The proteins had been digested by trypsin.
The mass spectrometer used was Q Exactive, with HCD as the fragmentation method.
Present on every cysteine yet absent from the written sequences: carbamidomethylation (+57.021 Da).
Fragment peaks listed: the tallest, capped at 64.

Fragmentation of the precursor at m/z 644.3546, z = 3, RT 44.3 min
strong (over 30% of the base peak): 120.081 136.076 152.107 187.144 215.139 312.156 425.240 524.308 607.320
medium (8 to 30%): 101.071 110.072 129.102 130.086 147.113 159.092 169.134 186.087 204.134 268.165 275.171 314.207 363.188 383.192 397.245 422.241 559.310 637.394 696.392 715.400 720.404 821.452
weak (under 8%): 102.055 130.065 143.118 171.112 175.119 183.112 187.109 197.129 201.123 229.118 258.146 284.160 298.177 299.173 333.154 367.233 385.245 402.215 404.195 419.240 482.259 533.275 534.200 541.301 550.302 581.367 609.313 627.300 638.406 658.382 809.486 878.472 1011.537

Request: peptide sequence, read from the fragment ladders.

Given a precursor m/z of 644.3546 and a charge of 3+, the neutral mass equals 1930.042 Da.

Start at 19.018 (water plus a proton) and follow the y series from the C-terminus:
y1 147.113: +128.095 = K
y2 204.134: +57.021 = G
y3 275.171: +71.037 = A
y4 422.241: +147.070 = F
y5 550.302: +128.061 = Q
y6 607.320: +57.018 = G
y7 720.404: +113.084 = L/I
y8 821.452: +101.048 = T
From: last y ion; to: whole peptide (MH+); difference: 1109.60 = residues not identified by this step

In the b series, reading runs from the N-terminus and begins at a proton (1.007):
b2 215.139: +214.132 = a gap that could be L/I + T
b3 314.207: +99.068 = V
b4 385.245: +71.038 = A
b ion 581.367: +196.122 = a gap that could be P + V
b ion 696.392: +115.025 = D
b ion 1011.537: +315.145 = residues not identified by this step

Between the cleavages of b 1011.537 and y 821.452, by the precursor mass: 99.07 = V

Putting the steps together: [gap 214.132]VA[gap 196.122]D[gap 315.145]VTLGQFAGK. This is not a full sequence. L stands for leucine or isoleucine, which have the same mass.

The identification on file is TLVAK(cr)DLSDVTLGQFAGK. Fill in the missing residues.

The gap of 214.132 is TL, calculated 214.132.
The gap of 196.122 is K(cr), calculated 196.121.
The gap of 315.145 is LSD, calculated 315.143.
Whole peptide: calculated 1930.041 Da, measured 1930.042.

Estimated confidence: fairly high
Assignments:
mz,ion
425.240,int. K(cr)DL
120.081,imm. F
607.320,y6
187.144,a2
215.139,b2
312.156,int. K(cr)D
129.102,y1-H2O
821.452,y8
720.404,y7
147.113,y1
422.241,y4
204.134,y2
383.192,int. AK(cr)D
275.171,y3
696.392,b6
268.165,int. AK(cr)
130.086,y1-NH3
186.087,int. GQ
314.207,b3
101.071,imm. Q
482.259,int. VAK(cr)D
187.109,y2-NH3
201.123,int. LS
367.233,b4-H2O
197.129,b2-H2O
581.367,b5
1011.537,b9
333.154,int. GQF
143.118,int. VA-CO
258.146,y3-NH3
550.302,y5
299.173,int. LGQ
284.160,int. K(cr)D-CO
533.275,y5-NH3
404.195,int. GQFA
229.118,int. DL
171.112,int. VA
385.245,b4
183.112,int. LS-H2O